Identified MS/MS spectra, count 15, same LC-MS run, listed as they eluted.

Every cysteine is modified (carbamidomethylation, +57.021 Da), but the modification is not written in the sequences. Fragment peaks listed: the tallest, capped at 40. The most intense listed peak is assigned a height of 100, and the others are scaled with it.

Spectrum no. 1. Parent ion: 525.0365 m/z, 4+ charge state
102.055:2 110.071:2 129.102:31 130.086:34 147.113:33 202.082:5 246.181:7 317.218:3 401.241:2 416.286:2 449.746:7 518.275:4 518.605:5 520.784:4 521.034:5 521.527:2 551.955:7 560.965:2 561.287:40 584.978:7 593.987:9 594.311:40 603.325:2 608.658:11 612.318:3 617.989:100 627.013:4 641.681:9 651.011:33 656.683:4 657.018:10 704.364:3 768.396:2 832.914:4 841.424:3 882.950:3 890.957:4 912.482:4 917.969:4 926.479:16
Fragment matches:
y(1): 147.113
y(2): 246.181
y(3): 317.218
y(4): 416.286
b(2): 202.082
b(8)^2+: 449.746
b(14)^3+: 518.275
b(15)^2+: 841.424
b(15)^3+: 561.287
b(16)^2+: 890.957
b(16)^3+: 594.311
b(17)^2+: 926.479
b(17)^3+: 617.989
b(18)^3+: 651.011
y(1)-H2O: 129.102
y(1)-NH3: 130.086
b(13)-NH3^2+: 704.364
b(14)-NH3^2+: 768.396
b(15)-NH3^2+: 832.914
b(17)-NH3^2+: 917.969
precursor-NH3^4+: 520.784
imm(E): 102.055
b(14)^3+ 13C: 518.605
precursor-NH3^4+ 13C: 521.034
Peptide: SNVVRARDNARANQEVAVK
How sure: 90%
Competing matches: none
Source protein: Serine/threonine-protein kinase PRP4 homolog (PRP4K, Q13523)

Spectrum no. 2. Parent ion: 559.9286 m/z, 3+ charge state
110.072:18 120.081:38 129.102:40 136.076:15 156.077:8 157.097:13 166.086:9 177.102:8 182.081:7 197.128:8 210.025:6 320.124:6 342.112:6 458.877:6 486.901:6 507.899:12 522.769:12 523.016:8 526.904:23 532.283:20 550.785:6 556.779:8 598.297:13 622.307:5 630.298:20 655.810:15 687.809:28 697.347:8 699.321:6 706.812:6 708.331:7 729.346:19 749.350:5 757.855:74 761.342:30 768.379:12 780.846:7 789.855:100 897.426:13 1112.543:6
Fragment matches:
y(1): 182.081
y(2): 342.112
y(5): 697.347
y(6): 768.379
y(7): 897.426
y(9): 1112.543
y(9)^2+: 556.779
y(10)^2+: 630.298
y(11)^2+: 687.809
y(11)^3+: 458.877
y(12)^2+: 761.342
y(12)^3+: 507.899
y(13)^2+: 789.855
y(13)^3+: 526.904
b(2): 157.097
y(10)-CH4SO^2+: 598.297
y(11)-CH4SO^2+: 655.810
y(12)-CH4SO^2+: 729.346
y(13)-CH4SO^2+: 757.855
y(13)-H2O^2+: 780.846
a(2): 129.102
int GFD: 320.124
imm(F): 120.081
imm(Y): 136.076
Peptide: VGFDM[Oxidation]SKEAARKCY
How sure: 99%
Competing matches: none
Source protein: Sterol carrier protein 2 (SCP2, P22307)

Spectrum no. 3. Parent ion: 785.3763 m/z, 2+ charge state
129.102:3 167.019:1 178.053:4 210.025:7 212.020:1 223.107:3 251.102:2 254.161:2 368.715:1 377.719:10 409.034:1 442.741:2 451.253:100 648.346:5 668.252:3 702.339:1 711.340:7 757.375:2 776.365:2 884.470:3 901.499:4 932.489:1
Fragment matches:
y(6): 648.346
y(8): 901.499
y(8)^2+: 451.253
b(2): 251.102
b(6): 668.252
b(13)^2+: 702.339
y(8)-NH3: 884.470
y(8)-NH3^2+: 442.741
a(2): 223.107
precursor-NH3^2+: 776.365
int PR: 254.161
Peptide: SYSSQDPRPATGRF selected as M+1
How sure: 90%
Competing matches: none
Source protein: DNA-dependent protein kinase catalytic subunit (PRKDC, P78527)

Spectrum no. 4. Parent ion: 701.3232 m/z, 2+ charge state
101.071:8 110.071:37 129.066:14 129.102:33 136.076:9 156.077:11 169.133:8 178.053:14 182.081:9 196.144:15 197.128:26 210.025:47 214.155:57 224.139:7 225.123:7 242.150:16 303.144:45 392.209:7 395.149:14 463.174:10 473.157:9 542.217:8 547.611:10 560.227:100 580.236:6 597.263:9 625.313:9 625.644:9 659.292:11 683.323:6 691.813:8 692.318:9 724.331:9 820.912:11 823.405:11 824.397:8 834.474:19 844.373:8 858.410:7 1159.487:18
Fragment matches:
y(2): 303.144
y(3): 463.174
y(4): 560.227
y(5): 659.292
y(7): 844.373
y(10): 1159.487
b(2): 242.150
y(4)-H2O: 542.217
b(2)-H2O: 224.139
b(2)-NH3: 225.123
b(6)-NH3: 597.263
b(7)-H2O: 724.331
b(8)-H2O: 823.405
a(1): 101.071
a(2): 214.155
precursor-H2O^2+: 691.813
int VP-CO: 169.133
int VP: 197.128
int PCH: 395.149
imm(H): 110.071
precursor-H2O^2+ 13C: 692.318
Peptide: QISNNGQVPCHF selected as M+1
How sure: 99%
Competing matches: none
Source protein: Inositol polyphosphate 5-phosphatase OCRL (OCRL, Q01968)

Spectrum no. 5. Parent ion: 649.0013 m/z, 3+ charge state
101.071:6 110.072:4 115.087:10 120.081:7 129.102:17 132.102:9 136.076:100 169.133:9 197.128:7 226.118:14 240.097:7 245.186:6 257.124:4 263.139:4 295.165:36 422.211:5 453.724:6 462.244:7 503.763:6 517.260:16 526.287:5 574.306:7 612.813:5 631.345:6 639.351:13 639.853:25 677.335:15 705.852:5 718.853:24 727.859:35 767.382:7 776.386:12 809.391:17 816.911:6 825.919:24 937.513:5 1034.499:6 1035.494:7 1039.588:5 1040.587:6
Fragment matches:
y(1): 132.102
y(2): 295.165
b(3): 226.118
b(13)^2+: 612.813
b(14)^2+: 677.335
b(15)^2+: 727.859
b(16)^2+: 776.386
b(17)^2+: 825.919
b(15)-H2O^2+: 718.853
b(16)-H2O^2+: 767.382
b(17)-H2O^2+: 816.911
a(2): 101.071
int PV-CO: 169.133
int PV: 197.128
int VY: 263.139
imm(Y): 136.076
Peptide: AGPKATKSPEEGAETPVYL
How sure: 90%
Competing matches: none
Source protein: Carbonyl reductase [NADPH] 1 (CBR1, P16152)

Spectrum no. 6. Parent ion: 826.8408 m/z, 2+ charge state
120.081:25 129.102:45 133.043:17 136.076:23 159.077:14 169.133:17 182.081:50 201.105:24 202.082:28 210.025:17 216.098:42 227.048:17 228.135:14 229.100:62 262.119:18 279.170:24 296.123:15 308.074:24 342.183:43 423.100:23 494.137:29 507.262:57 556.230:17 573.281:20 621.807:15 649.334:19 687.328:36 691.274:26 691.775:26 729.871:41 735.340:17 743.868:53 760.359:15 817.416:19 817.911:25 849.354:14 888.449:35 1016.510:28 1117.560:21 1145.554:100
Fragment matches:
y(1): 182.081
b(2): 308.074
b(3): 423.100
b(4): 494.137
b(7): 849.354
b(9)^2+: 556.230
b(12)-H2O^2+: 691.274
b(12)-NH3^2+: 691.775
a(1): 133.043
imm(F): 120.081
imm(Y): 136.076
Peptide: CM[Oxidation]DAKINFDSNSAY selected as M+1
How sure: 90%
Competing matches: none
Source protein: Succinate--CoA ligase [ADP-forming] subunit beta, mitochondrial (SUCLA2, Q9P2R7)

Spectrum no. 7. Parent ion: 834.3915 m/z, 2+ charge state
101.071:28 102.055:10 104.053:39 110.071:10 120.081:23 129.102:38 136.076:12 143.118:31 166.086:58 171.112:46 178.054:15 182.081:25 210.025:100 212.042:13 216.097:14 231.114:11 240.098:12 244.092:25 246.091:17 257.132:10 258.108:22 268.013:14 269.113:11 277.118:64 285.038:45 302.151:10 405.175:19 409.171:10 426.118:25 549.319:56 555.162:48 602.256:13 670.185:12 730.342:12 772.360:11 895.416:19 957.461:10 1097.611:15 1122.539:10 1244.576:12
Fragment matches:
y(1): 166.086
y(7): 895.416
y(9): 1122.539
b(2): 171.112
b(3): 302.151
b(7): 772.360
b(11): 1244.576
y(2)-H2O: 277.118
y(3)-H2O: 405.175
a(2): 143.118
imm(Q): 101.071
imm(E): 102.055
imm(M): 104.053
imm(F): 120.081
Peptide: VAMNENLKSQEQEF selected as M+1
How sure: 90%
Competing matches: none
Source protein: Coiled-coil domain-containing protein 93 (CCDC93, Q567U6)

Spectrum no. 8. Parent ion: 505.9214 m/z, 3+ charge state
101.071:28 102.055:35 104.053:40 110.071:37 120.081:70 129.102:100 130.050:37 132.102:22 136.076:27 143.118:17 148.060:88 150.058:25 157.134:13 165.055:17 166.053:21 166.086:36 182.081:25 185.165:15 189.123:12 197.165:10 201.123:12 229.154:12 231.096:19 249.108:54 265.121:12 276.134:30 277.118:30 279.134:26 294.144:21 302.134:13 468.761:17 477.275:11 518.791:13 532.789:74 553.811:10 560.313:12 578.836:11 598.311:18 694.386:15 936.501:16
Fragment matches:
y(1): 148.060
y(2): 249.108
b(6): 694.386
b(8)^2+: 468.761
b(9)^2+: 532.789
b(10)^2+: 598.311
y(1)-H2O: 130.050
y(2)-H2O: 231.096
y(3)-H2O: 302.134
imm(Q): 101.071
imm(E): 102.055
imm(M): 104.053
imm(H): 110.071
Peptide: KLLSDHIEQMATE selected as M+1
How sure: 99%
Competing matches: none
Source protein: Uncharacterized protein KIAA0513 (KIAA0513, O60268)

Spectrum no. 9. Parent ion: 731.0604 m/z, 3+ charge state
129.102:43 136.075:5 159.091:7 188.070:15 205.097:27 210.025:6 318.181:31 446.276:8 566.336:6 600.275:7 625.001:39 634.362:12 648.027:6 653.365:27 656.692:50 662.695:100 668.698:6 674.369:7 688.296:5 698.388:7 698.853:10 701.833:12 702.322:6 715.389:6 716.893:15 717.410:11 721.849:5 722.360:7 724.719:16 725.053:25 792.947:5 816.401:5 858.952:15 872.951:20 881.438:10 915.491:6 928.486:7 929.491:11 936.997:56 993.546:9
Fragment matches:
y(1): 205.097
y(2): 318.181
y(3): 446.276
y(16)^3+: 634.362
b(6): 688.296
b(13)^2+: 701.833
b(15)^2+: 816.401
b(16)^2+: 872.951
b(17)^2+: 936.997
b(18)^2+: 993.546
b(17)-NH3^2+: 928.486
precursor-H2O^3+: 724.719
precursor-NH3^3+: 725.053
imm(W): 159.091
Peptide: SSDNRQIVSGSRDKTIKLW selected as M+1
How sure: 90%
Competing matches: none
Source protein: Small ribosomal subunit protein RACK1 (RACK1, P63244)

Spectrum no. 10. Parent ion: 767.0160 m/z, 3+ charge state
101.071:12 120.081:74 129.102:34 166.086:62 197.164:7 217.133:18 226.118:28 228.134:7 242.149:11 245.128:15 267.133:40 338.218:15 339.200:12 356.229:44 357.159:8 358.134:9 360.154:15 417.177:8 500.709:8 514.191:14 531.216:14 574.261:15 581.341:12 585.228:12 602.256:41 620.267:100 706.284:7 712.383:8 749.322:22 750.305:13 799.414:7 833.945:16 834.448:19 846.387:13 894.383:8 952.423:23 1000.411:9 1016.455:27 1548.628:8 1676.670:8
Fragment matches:
y(1): 166.086
y(2): 267.133
b(3): 356.229
b(5): 581.341
b(6): 712.383
b(7): 799.414
b(14)^2+: 846.387
b(16)^2+: 952.423
b(17)^2+: 1016.455
b(2)-NH3: 226.118
b(3)-H2O: 338.218
b(3)-NH3: 339.200
int NI: 228.134
int PQM: 357.159
int PQMSFD: 706.284
imm(Q): 101.071
imm(F): 120.081
Peptide: KNIPQMSFDDTEREPDQTF selected as M+1
How sure: 90%
Competing matches: none
Source protein: PITH domain-containing protein 1 (PITHD1, Q9GZP4)

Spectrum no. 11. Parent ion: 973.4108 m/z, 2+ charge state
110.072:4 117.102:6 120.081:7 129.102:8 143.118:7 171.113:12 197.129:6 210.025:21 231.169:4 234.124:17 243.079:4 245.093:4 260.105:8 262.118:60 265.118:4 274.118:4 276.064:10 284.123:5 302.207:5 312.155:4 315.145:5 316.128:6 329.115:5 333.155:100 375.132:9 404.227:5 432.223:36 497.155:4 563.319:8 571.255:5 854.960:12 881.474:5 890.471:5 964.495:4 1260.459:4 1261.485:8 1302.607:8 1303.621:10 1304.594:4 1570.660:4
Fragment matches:
y(2): 329.115
b(2): 260.105
b(3): 375.132
b(5): 571.255
y(2)-CH4SO: 265.118
Peptide: VCDPVLGDKWDGEGSM[Oxidation]Y selected as M+2
How sure: 90%
Competing matches: none
Source protein: Pyridoxal kinase (PDXK, O00764)

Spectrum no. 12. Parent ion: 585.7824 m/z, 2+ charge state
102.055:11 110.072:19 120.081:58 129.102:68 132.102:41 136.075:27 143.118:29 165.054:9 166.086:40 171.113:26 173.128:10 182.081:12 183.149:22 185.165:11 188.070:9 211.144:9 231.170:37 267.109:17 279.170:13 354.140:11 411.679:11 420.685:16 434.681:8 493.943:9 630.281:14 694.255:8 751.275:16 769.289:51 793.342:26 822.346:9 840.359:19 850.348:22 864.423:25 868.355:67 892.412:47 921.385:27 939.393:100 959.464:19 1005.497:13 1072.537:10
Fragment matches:
y(1): 132.102
y(2): 231.170
b(2): 267.109
b(3): 354.140
b(7): 769.289
b(8): 868.355
b(8)^2+: 434.681
b(9): 939.393
b(6)-H2O: 694.255
b(7)-H2O: 751.275
b(8)-H2O: 850.348
b(9)-H2O: 921.385
a(1): 102.055
a(8): 840.359
int VA-CO: 143.118
int VA: 171.113
imm(H): 110.072
Peptide: EHSWGDGVAVL selected as M+1
How sure: 99%
Competing matches: none
Source protein: Carnitine O-palmitoyltransferase 2, mitochondrial (CPT2, P23786)

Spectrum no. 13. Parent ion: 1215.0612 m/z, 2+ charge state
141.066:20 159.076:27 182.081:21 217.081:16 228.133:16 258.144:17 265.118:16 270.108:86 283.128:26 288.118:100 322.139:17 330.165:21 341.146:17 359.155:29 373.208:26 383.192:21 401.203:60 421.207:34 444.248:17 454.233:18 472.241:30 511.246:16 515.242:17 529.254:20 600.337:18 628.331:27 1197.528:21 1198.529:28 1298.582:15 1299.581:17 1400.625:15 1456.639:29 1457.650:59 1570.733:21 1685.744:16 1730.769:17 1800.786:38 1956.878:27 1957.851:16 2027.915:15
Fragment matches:
y(1): 182.081
y(2): 283.128
y(11): 1198.529
y(12): 1299.581
y(13): 1400.625
y(14): 1457.650
y(15): 1570.733
y(16): 1685.744
y(17): 1800.786
y(19): 1956.878
y(20): 2027.915
b(2): 159.076
b(3): 288.118
b(4): 401.203
b(5): 472.241
b(6): 529.254
b(7): 628.331
b(18): 1730.769
y(2)-H2O: 265.118
y(3)-H2O: 322.139
y(4)-H2O: 421.207
b(2)-H2O: 141.066
b(3)-H2O: 270.108
b(4)-H2O: 383.192
b(5)-H2O: 454.233
b(6)-H2O: 511.246
a(4): 373.208
a(5): 444.248
a(7): 600.337
int SE: 217.081
int QV: 228.133
int VGT: 258.144
int SEI: 330.165
Peptide: ASEIAGVDDLGTTGRGN[Deamidated]DMQVGTY selected as M+1
How sure: 90%
Competing matches: none
Source protein: NADH-ubiquinone oxidoreductase 75 kDa subunit, mitochondrial (NDUFS1, P28331)

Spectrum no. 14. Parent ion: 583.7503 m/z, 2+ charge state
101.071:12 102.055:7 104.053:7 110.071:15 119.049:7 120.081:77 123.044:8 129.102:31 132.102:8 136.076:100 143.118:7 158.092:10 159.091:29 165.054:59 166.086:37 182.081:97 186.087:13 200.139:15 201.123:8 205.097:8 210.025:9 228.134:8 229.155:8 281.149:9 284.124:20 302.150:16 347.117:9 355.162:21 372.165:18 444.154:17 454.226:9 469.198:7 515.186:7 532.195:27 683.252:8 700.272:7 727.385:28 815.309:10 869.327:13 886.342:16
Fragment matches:
y(1): 182.081
y(2): 281.149
b(2): 186.087
b(3): 372.165
b(4): 532.195
b(7): 815.309
b(8): 886.342
b(6)-NH3: 683.252
b(8)-NH3: 869.327
a(2): 158.092
int PAD: 284.124
int WC: 347.117
int PADA: 355.162
int CPAD: 444.154
int PADAV: 454.226
imm(Y): 136.076
imm(W): 159.091
Peptide: NAWCPADAVY
How sure: 99%
Competing matches: none
Source protein: Protein-glutamine gamma-glutamyltransferase 2 (TGM2, P21980)

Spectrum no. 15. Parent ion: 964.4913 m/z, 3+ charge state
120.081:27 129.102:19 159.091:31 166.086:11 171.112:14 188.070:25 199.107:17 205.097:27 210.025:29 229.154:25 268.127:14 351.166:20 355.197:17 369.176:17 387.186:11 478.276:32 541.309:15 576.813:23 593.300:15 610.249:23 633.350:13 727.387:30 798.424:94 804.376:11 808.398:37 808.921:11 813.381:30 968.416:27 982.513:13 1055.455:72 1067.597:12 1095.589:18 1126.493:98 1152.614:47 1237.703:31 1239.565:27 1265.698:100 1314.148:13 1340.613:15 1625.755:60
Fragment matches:
y(1): 166.086
y(4): 478.276
y(5): 593.300
y(7): 808.398
y(8): 968.416
y(9): 1055.455
y(10): 1126.493
y(11): 1239.565
y(12): 1340.613
y(15): 1625.755
y(15)^2+: 813.381
b(5): 541.309
b(6): 727.387
b(7): 798.424
b(9): 982.513
b(10): 1095.589
b(11): 1152.614
b(11)^2+: 576.813
b(12): 1265.698
b(12)^2+: 633.350
y(15)-H2O^2+: 804.376
b(2)-NH3^2+: 120.081
a(10): 1067.597
a(12): 1237.703
int VA: 171.112
int PT: 199.107
int PSIG: 355.197
int PTST: 387.186
imm(W): 159.091
Peptide: VRDVAWAPSIGLPTSTIASCSQDGRVF selected as M+1
How sure: 99%
Competing matches: none
Source protein: Protein SEC13 homolog (SEC13, P55735)

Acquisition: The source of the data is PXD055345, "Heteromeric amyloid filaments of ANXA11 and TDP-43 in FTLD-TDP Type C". The sample analysed here came from Homo sapiens. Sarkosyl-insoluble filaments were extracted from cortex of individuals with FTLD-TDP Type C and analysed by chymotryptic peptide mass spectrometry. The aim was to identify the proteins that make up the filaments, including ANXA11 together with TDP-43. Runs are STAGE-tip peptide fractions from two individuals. Enzyme: chymotrypsin. Spectra were acquired by HCD fragmentation; the instrument was Q Exactive Plus.